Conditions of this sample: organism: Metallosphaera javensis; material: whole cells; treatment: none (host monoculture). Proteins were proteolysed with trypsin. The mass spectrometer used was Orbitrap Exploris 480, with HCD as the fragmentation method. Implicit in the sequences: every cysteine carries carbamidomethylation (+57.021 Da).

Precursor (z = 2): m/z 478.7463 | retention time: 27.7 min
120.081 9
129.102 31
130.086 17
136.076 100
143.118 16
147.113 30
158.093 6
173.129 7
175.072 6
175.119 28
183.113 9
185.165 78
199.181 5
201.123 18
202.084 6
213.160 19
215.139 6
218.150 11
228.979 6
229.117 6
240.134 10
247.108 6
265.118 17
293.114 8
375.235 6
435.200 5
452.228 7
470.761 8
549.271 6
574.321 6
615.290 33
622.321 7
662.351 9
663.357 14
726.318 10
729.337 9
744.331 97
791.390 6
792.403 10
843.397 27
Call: LVEYNYR
Posterior probability: 99%
Modified residues: none | Formula: C44H65N11O13 | Error: +1.8 ppm | Explained intensity: 64% | Backbone bonds with an ion: 5 of 6 | Precursor neutral mass: 955.478 Da | Order not fixed by the main ion series: N5-Y6
Marked peaks: imm(Y) at 136.076, y1-NH3 at 158.093, y1 at 175.119, a2 at 185.165, internal VE-CO at 201.123, b2 at 213.160, internal VE at 229.117, internal EY-CO at 265.118, internal EY at 293.114, y3-NH3 at 435.200, y3 at 452.228, y4 at 615.290, y5-H2O at 726.318, y5 at 744.331, y6 at 843.397